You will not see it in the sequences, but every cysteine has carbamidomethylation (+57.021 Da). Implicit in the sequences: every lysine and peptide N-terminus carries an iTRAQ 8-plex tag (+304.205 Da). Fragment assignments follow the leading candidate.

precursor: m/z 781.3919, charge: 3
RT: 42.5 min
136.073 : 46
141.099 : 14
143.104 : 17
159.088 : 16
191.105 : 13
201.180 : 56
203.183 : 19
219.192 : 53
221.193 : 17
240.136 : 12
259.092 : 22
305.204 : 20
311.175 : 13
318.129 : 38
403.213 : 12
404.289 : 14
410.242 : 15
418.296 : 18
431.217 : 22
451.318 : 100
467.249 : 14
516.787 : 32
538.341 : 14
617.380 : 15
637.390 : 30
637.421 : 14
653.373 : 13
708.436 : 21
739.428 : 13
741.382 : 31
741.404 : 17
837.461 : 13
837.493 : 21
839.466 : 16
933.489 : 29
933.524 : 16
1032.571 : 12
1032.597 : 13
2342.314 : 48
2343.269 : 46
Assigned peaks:
451.318	y1
418.296	b1
739.428	b4
136.073	imm(Y)
Rank 1: ISAYVDQYIEEM[Oxidation]EK (0.60)

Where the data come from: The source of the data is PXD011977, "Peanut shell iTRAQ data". Sample origin: Arachis hypogaea. Sample conditions: run type: fraction series; material: shell; extract: high-pH reversed-phase peptide fraction; itraq channels: mixed treatment conditions. Protease for the digest: trypsin. The instrument used was TripleTOF 5600.